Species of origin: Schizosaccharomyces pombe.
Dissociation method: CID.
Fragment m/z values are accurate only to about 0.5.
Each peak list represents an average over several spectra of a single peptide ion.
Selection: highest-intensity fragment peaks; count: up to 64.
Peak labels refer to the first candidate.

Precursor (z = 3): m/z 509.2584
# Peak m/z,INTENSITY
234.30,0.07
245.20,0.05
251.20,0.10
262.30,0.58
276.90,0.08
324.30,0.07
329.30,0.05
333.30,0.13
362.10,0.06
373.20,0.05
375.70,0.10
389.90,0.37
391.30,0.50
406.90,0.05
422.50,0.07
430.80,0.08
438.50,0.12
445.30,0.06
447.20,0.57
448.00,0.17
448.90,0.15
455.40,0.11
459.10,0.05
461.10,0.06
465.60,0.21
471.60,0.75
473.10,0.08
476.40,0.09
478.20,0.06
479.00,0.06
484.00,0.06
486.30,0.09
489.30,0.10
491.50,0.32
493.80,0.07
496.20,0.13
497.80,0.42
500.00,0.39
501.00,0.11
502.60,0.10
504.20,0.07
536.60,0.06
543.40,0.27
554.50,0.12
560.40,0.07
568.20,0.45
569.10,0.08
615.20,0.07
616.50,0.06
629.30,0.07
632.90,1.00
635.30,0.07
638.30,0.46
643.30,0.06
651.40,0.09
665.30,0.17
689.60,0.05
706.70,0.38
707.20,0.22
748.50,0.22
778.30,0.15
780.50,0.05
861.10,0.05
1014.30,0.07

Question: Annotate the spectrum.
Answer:
| m/z | ion |
|---|---|
| 245.20 | y2-17 |
| 251.20 | b2 |
| 262.30 | y2 |
| 333.30 | b5^2+ |
| 373.20 | y3-18 |
| 389.90 | b6^2+ |
| 391.30 | y3 |
| 438.50 | b7-18^2+ |
| 447.20 | b7^2+ |
| 471.60 | y11^3+ |
| 486.30 | y4-18 |
| 496.20 | y8^2+ |
| 504.20 | y4 |
| 560.40 | y9^2+ |
| 568.20 | b9^2+ |
| 632.90 | b10^2+ |
| 638.30 | y10^2+ |
| 665.30 | b5 |
| 706.70 | y11^2+ |
| 748.50 | y6 |
| 778.30 | b6 |

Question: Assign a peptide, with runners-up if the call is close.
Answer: LHREELDELESR, 99%

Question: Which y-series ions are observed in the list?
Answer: y2, y3, y4, y6, y8, y9, y10 and y11.